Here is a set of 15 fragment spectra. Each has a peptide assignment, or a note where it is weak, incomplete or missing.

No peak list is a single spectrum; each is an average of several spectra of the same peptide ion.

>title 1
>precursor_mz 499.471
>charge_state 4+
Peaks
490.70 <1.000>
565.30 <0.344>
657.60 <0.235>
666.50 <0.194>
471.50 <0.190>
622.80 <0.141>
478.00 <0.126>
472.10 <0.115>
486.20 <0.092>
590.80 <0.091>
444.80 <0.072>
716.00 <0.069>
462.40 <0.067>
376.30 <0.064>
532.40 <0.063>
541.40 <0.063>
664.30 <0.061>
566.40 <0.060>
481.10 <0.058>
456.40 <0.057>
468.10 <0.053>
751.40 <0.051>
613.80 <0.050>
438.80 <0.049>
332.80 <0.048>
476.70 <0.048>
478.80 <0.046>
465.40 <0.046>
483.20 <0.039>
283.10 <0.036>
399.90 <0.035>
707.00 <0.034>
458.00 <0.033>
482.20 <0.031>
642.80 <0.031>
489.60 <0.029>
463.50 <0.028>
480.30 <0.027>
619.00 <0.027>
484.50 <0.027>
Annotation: y4 or b12³⁺ (478.00) | y5 (565.30) | y5+i (566.40) | b10²⁺ or y16³⁺ (622.80) | y6 (664.30) | b11²⁺ (666.50) | b12²⁺ (716.00) | y7 (751.40)
Peptide matches:
#1 EDKHYGYTSYSVSDSEK (very likely, 90%)
Molecular formula: C86H123N21O34
Matched intensity: 27%

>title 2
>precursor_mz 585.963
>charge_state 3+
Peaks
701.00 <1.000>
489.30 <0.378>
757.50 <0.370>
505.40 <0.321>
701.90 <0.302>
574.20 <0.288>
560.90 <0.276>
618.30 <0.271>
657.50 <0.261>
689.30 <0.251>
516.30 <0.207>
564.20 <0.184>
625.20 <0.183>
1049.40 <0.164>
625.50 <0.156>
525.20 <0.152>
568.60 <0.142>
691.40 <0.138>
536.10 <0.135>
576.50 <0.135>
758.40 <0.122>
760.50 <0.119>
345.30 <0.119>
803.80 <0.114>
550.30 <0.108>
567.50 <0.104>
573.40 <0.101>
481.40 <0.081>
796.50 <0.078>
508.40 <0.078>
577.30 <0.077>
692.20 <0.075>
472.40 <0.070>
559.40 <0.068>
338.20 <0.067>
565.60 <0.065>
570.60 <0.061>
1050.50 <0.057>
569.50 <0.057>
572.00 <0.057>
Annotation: b3-H2O (338.20) | y7²⁺ (345.30) | y5 (489.30) | y15³⁺ (505.40) | b10-H2O²⁺ (525.20) | y11²⁺ (536.10) | b11-H2O²⁺ (560.90) | y6 (618.30) | b12-H2O²⁺ (625.50) | y13²⁺ (657.50) | y7 (689.30) | y14²⁺ (701.00) | y15²⁺ (757.50) | y8 (760.50) | b16-H2O²⁺ (796.50)
Peptide matches:
#1 EIISELHSSAAEGDVAK (near certain, 99%)
Molecular formula: C74H122N20O29
Matched intensity: 57%

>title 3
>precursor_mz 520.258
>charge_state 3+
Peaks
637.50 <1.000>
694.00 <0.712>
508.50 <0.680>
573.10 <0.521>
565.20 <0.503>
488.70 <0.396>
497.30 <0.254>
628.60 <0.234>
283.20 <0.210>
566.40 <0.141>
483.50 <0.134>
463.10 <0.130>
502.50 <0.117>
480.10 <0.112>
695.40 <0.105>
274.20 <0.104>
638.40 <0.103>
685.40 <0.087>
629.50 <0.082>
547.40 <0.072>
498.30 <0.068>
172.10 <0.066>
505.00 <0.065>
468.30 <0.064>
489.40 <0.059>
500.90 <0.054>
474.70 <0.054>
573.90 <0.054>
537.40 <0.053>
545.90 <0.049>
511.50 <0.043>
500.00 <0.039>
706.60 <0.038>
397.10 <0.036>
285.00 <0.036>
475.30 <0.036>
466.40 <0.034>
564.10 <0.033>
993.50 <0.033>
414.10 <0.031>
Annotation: b2 (172.10) | y5²⁺ (283.20) | b3 (285.00) | b4 (414.10) | y4 (468.30) | b9-H2O²⁺ (488.70) | b5-H2O (497.30) | b10-H2O²⁺ (537.40) | y5-H2O (547.40) | y5 (565.20) | y10²⁺ (573.10) | y11²⁺ (637.50) | y12-H2O²⁺ (685.40) | y12²⁺ (694.00)
Peptide matches:
#1 GNIETNHDLPPSHK (near certain, 99%)
Molecular formula: C66H103N21O23
Matched intensity: 60%

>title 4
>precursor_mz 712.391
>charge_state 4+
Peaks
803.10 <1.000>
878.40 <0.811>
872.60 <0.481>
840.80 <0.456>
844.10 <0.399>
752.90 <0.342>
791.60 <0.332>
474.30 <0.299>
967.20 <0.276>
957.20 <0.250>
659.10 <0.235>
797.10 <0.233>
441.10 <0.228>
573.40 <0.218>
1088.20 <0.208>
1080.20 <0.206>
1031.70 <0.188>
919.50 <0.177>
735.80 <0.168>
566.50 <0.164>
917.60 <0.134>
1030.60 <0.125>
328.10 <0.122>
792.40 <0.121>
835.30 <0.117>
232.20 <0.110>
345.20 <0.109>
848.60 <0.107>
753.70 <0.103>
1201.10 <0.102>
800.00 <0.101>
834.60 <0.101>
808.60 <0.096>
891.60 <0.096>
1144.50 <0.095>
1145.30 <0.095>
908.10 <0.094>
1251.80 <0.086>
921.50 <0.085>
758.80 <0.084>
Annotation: y2 (232.20) | b3 (328.10) | y3 (345.20) | b4 (441.10) | y4 (474.30) | y5 (573.40) | y7 (791.60) | y7+i (792.40) | b17²⁺ (800.00) | y15²⁺ (803.10) | y25³⁺ (840.80) | b18-H2O²⁺ (848.60) | y26³⁺ (878.40) | b19²⁺ (908.10) | y8 (919.50) | b25²⁺ (1251.80)
Peptide matches:
#1 DVLLPGLALAAAHAGDLDTLQAFVELGR (very likely, 90%)
Molecular formula: C128H208N34O39
Matched intensity: 50%

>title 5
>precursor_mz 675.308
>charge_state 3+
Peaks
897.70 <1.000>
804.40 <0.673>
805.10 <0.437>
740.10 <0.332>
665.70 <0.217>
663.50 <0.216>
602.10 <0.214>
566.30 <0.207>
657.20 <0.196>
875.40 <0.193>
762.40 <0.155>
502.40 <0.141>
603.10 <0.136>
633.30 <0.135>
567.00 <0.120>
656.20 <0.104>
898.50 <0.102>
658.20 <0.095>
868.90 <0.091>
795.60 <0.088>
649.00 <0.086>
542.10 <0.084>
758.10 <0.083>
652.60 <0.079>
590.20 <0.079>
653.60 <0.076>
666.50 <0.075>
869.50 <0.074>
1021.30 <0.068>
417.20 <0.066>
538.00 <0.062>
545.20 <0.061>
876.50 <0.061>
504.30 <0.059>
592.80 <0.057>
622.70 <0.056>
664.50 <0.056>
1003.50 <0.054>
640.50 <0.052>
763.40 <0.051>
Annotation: b4 (417.20) | y8²⁺ or b10-H2O²⁺ (502.40) | y4 (504.30) | y9²⁺ (538.00) | y10²⁺ or b11-H2O²⁺ (566.30) | y11²⁺ (602.10) | y5 (633.30) | b6-H2O (657.20) | b6-H2O+i (658.20) | y13²⁺ (740.10) | y6 (762.40) | y6+i (763.40) | y14-H2O²⁺ (795.60) | y14²⁺ (804.40) | y15²⁺ (868.90) | y7 (875.40) | y7+i (876.50) | y16²⁺ (897.70) | y8 (1003.50) | b10 (1021.30)
Peptide matches:
#1 DDGEEEFAGAKLEETEVR (near certain, 99%)
Molecular formula: C84H130N22O36
Matched intensity: 64%

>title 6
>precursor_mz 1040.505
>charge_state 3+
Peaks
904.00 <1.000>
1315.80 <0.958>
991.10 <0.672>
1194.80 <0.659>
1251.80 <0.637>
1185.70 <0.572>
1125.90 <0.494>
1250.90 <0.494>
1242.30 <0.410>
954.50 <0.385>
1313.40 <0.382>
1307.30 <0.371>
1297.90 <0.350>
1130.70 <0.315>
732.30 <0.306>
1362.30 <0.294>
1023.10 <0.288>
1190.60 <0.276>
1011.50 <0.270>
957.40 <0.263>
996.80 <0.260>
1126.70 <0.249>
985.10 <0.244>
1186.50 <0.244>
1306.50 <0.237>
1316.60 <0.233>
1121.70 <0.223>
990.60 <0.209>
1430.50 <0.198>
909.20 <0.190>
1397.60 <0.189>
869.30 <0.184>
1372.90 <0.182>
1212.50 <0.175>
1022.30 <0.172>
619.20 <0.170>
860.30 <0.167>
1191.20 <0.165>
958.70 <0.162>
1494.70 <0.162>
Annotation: y5 (619.20) | y6 (732.30) | y7 (860.30) | b8 (869.30) | y16²⁺ (904.00) | y17²⁺ (954.50) | y18²⁺ (1011.50) | b21-H2O²⁺ (1121.70) | y20²⁺ (1125.90) | b21²⁺ (1130.70) | b22-H2O²⁺ (1185.70) | y21²⁺ (1190.60) | b22²⁺ (1194.80) | b11 (1212.50) | b23-H2O²⁺ (1242.30) | b23²⁺ (1250.90) | y23²⁺ (1297.90) | b12 (1313.40) | b24²⁺ (1315.80) | y24²⁺ (1362.30) | b25²⁺ (1372.90) | y12 (1397.60) | b26²⁺ (1430.50) | b27²⁺ (1494.70)
Peptide matches:
#1 DLPAETLETQNTPNVVEAHSIQLENDEI (near certain, 99%)
Molecular formula: C132H211N35O52
Matched intensity: 66%

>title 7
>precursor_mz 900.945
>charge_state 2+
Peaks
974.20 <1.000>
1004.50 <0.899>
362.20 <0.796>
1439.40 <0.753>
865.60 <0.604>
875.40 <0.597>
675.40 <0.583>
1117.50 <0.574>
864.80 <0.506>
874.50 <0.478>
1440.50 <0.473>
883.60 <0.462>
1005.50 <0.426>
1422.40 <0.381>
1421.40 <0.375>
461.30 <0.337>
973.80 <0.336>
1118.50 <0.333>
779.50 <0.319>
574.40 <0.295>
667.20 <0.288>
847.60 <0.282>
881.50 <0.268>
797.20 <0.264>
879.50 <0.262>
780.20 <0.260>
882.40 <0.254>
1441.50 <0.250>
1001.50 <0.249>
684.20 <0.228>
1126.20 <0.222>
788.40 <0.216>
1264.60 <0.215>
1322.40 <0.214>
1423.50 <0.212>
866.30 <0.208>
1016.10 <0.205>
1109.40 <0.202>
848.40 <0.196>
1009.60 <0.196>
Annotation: y3 (362.20) | y4 (461.30) | y5 (574.40) | b5-NH3 (667.20) | y6 (675.40) | b5 (684.20) | b6-NH3 (780.20) | y7 (788.40) | b6 (797.20) | y8 (875.40) | y9 (1004.50) | y9+i (1005.50) | b9-NH3 (1109.40) | y10 (1117.50) | y10+i (1118.50) | b9 (1126.20) | y11 (1264.60) | b11-H2O (1322.40) | b12 (1439.40) | b12+i (1440.50)
Peptide matches:
#1 C[+57.0215]FNDFIESLTLVSQK (near certain, 99%)
Molecular formula: C80H125N19O26S
Matched intensity: 54%

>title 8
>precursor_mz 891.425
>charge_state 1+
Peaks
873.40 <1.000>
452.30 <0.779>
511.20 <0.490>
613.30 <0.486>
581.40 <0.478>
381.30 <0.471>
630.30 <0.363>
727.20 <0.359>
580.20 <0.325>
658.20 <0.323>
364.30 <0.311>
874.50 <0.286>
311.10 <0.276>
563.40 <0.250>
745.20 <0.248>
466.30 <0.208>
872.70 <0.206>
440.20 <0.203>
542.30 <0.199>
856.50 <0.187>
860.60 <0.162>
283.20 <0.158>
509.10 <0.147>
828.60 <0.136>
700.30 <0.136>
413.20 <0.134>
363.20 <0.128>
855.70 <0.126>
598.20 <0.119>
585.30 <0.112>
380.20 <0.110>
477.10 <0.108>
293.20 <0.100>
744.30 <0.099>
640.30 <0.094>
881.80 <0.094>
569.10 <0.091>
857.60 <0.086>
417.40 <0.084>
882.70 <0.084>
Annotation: a2 (283.20) | b2 (311.10) | y3-H2O (363.20) | y3-NH3 (364.30) | y3 (381.30) | b3 (440.20) | y4 (452.30) | b4 (511.20) | y5 (581.40) | a5 (630.30) | b5-H2O (640.30) | b5 (658.20) | b6-H2O (727.20) | y6 (744.30) | b6 (745.20) | prec-H2O (873.40)
Peptide matches:
#1 FYEAFSK (near certain, 99%)
Molecular formula: C44H58N8O12
Matched intensity: 59%

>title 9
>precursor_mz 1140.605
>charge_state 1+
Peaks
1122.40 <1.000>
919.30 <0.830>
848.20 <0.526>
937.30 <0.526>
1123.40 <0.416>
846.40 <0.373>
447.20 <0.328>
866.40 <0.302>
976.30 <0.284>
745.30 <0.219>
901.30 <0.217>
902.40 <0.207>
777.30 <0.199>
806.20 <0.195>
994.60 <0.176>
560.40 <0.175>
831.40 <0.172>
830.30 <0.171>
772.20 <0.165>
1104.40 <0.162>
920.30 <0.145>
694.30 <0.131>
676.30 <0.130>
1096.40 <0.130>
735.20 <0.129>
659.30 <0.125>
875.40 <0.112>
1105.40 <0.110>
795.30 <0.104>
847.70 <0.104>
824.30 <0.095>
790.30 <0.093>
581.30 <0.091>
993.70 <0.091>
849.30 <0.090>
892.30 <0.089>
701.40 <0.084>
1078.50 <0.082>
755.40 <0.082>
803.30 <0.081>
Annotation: y5 (447.20) | b5 (581.30) | b6-H2O (676.30) | b6 (694.30) | y8 (745.30) | b7-H2O (777.30) | b7 (795.30) | y9 (846.40) | b8 (866.40) | b9-H2O (919.30) | b9-H2O+i (920.30) | b9 (937.30) | prec-H2O (1122.40)
Peptide matches:
#1 FFTGQITAAGK (near certain, 99%)
Molecular formula: C53H81N13O15
Matched intensity: 50%

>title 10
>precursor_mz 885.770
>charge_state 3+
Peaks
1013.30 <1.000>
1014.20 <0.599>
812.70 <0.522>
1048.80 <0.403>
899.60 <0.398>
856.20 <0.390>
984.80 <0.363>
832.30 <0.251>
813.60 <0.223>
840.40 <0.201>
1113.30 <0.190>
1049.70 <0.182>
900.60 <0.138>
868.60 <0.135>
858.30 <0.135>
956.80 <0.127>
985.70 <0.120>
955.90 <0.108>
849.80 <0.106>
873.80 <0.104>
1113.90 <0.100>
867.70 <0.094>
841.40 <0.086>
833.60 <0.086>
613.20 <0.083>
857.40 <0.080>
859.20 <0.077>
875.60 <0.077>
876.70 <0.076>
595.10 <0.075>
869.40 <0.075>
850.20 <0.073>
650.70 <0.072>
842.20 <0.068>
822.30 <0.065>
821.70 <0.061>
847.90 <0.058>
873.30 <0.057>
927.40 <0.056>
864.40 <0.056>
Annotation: b8-H2O or b16-H2O²⁺ (613.20) | y16²⁺ (812.70) | b11-H2O (840.40) | b11-H2O+i (841.40) | y17²⁺ (856.20) | b11 (858.30) | b11+i (859.20) | y18²⁺ (899.60) | y19²⁺ (955.90) | y20²⁺ or b23²⁺ (984.80) | y21²⁺ (1013.30) | y22²⁺ (1048.80) | y23²⁺ (1113.30)
Peptide matches:
#1 GGSGGDEAGGISSPGGIASAERPSEALLR (very likely, 90%)
Molecular formula: C108H179N35O43
Matched intensity: 55%

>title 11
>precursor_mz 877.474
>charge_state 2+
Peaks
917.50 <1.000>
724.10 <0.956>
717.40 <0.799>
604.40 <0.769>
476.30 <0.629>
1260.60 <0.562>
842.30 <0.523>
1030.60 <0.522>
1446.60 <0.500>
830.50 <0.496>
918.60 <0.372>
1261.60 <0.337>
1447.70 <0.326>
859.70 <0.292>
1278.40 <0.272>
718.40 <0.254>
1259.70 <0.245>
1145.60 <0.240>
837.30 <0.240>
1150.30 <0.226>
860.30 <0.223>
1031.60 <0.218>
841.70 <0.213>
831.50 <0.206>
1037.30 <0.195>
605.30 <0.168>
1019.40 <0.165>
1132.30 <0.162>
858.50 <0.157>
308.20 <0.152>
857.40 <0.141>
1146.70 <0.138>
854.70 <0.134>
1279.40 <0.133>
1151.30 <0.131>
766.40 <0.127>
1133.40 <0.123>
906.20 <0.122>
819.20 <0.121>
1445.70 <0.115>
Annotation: y4 (476.30) | y5 (604.40) | y5+i (605.30) | y6 (717.40) | y6+i (718.40) | b7 (724.10) | y14-H2O²⁺ (766.40) | y7 (830.50) | y7+i (831.50) | b10-H2O (1019.40) | y9 (1030.60) | y9+i (1031.60) | b10 (1037.30) | b12-H2O (1260.60) | b12-H2O+i (1261.60)
Peptide matches:
#1 GM[+15.9949]LYVSGSLLLQDITK (likely, 80%)
#2 GM[+15.9949]LYVSGLSLLQDITK (long shot, 10%)
Two adjacent residues could be the other way round.

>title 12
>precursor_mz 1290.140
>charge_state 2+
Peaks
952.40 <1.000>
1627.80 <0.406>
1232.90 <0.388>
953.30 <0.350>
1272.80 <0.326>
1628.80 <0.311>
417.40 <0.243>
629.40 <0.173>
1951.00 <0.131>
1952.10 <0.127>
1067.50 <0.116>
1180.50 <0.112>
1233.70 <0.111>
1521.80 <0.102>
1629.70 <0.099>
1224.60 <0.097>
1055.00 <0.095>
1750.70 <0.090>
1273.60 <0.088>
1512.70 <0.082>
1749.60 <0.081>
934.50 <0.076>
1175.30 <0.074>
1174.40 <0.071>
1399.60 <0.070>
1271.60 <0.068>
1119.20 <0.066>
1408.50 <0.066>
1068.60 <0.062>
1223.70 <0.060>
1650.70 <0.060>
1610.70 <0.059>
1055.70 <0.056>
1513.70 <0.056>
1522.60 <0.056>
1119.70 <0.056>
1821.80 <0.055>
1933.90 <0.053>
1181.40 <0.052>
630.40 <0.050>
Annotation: y4 (417.40) | y6 (629.40) | y6+i (630.40) | y9-H2O (934.50) | y9 (952.40) | y9+i (953.30) | y19²⁺ (1055.00) | y10 (1067.50) | y10+i (1068.60) | y20²⁺ (1119.20) | y11 (1180.50) | y11+i (1181.40) | y22-H2O²⁺ (1223.70) | y22²⁺ (1232.90) | b12 (1399.60) | y13 (1408.50) | b13 (1512.70) | b13+i (1513.70) | y14 (1521.80) | b14-NH3 (1610.70) | b14 (1627.80) | b14+i (1628.80) | y15 (1650.70) | y16 (1749.60) | y16+i (1750.70) | b16 (1821.80) | b17-NH3 (1933.90) | b17 (1951.00) | b17+i (1952.10)
Peptide matches:
#1 DVQKPYVVELEVLDGHEPDGGQR (near certain, 99%)
Molecular formula: C112H175N31O39
Matched intensity: 81%

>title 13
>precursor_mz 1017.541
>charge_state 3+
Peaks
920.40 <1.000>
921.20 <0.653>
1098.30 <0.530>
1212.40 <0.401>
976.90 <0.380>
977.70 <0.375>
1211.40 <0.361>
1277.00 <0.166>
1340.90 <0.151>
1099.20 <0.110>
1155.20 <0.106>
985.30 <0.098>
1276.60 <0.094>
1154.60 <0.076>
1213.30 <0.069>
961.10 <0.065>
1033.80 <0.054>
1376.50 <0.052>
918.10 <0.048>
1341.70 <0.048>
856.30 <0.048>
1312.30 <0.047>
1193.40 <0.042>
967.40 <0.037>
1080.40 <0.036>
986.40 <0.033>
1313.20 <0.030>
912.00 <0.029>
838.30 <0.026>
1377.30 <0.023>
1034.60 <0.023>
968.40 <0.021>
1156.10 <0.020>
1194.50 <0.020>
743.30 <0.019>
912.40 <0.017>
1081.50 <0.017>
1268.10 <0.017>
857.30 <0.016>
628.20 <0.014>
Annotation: b7 (628.20) | b9 (856.30) | b9+i (857.30) | y17²⁺ (920.40) | b10-H2O (967.40) | b10-H2O+i (968.40) | y18²⁺ (976.90) | b10 (985.30) | b10+i (986.40) | y19²⁺ (1033.80) | b11-H2O (1080.40) | b11-H2O+i (1081.50) | y20²⁺ or b11 (1098.30) | y21²⁺ (1154.60) | b12 (1211.40) | y22²⁺ (1212.40) | y23²⁺ (1277.00) | y24²⁺ (1312.30) | y25²⁺ (1340.90)
Peptide matches:
#1 GIEAGAEDLEILPNGLTFFSTGLKYPGIK (very likely, 90%)
Molecular formula: C141H220N32O43
Matched intensity: 65%

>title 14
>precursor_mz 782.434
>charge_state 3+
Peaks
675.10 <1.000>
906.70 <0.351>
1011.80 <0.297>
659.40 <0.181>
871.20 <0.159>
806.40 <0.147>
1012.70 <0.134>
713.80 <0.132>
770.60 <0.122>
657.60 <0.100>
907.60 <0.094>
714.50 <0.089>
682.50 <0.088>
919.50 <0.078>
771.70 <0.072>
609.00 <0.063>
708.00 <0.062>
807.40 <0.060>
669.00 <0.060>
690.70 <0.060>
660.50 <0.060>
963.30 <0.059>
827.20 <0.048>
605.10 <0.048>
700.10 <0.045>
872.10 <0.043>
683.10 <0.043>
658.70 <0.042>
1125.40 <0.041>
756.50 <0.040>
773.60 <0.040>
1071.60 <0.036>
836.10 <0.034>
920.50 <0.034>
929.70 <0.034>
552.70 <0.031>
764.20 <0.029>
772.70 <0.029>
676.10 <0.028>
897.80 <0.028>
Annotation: y11²⁺ (657.60) | y6 (659.40) | y6+i (660.50) | y18³⁺ (675.10) | b13²⁺ (713.80) | b14²⁺ (770.60) | y7 (806.40) | y7+i (807.40) | y15²⁺ (871.20) | y16²⁺ (906.70) | y8 (919.50) | y8+i (920.50) | y17²⁺ (963.30) | y18²⁺ (1011.80)
Peptide matches:
#1 E[-18.0106]LVPIAAQLDKEHLFPTSQVK (near certain, 99%)
Molecular formula: C108H173N27O31
Matched intensity: 67%

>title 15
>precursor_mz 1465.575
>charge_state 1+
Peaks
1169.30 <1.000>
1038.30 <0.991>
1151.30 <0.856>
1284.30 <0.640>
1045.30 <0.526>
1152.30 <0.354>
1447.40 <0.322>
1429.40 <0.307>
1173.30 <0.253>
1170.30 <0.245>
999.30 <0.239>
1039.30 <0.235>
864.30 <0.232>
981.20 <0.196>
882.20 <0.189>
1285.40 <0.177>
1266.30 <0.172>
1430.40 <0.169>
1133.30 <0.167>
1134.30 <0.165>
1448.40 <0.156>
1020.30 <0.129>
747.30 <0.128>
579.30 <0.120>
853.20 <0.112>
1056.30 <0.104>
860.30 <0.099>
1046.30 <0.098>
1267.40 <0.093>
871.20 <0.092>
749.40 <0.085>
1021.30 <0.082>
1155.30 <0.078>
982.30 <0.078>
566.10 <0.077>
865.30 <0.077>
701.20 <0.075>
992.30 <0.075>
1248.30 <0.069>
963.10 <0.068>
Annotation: b4-H2O (566.10) | b7-H2O (853.20) | y8-H2O (864.30) | y8-H2O+i (865.30) | b7 (871.20) | y8 (882.20) | b8-H2O (981.20) | b8-H2O+i (982.30) | b8 (999.30) | b9-H2O (1038.30) | b9-H2O+i (1039.30) | y9 (1045.30) | y9+i (1046.30) | b9 (1056.30) | b10-H2O (1151.30) | b10-H2O+i (1152.30) | b10 (1169.30) | b10+i (1170.30) | y10 (1173.30) | b11-H2O (1266.30) | b11-H2O+i (1267.40) | b11 (1284.30) | b11+i (1285.40) | prec-H2O (1447.40)
Peptide matches:
#1 EYQYGDDQGIDY (near certain, 99%)
Molecular formula: C64H84N14O26
Matched intensity: 79%

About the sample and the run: Sample origin: Rattus norvegicus. Precursor fragmentation: CID. Expect fragment mass errors of up to 0.5 m/z.